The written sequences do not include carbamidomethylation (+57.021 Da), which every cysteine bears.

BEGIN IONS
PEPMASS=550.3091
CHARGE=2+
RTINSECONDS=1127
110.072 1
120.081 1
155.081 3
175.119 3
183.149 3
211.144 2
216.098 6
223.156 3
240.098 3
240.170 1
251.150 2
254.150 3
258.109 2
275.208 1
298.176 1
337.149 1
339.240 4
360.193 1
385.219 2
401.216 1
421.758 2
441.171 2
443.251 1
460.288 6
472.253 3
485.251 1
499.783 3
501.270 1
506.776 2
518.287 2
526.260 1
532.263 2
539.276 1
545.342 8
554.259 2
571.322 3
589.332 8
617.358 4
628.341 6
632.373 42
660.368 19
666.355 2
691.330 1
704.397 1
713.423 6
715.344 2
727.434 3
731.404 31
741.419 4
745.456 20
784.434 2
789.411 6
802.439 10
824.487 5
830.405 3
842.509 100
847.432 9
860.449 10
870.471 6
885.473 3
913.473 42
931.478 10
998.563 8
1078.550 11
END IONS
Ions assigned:
* 175.119 = y1 +R
* 545.342 = y5
* 632.373 = y6 +S
* 745.456 = y7 +L
* 842.509 = y8 +P
* 421.758 = y8^2
* 258.109 = b2 +EQ
* 240.098 = b2-18
* 337.149 = b3-18
* 183.149 = int. PL-28
* 211.144 = int. PL
* 298.176 = int. PLS
Likeliest peptide: EQPLSGTVLR
Confidence: 99%
Other candidates: none found
Modified residues: none
Molecular formula: C47H82N14O16
Calculated monoisotopic mass: 1098.6033 Da
Precursor mass error: +0.3 ppm
Intensity explained: 41%
Backbone bonds with an ion: 5 of 9
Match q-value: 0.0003

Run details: The sample analysed here came from Polytomella sp. SAG 198.80. enzyme=trypsin. Analysis was carried out on Q Exactive HF.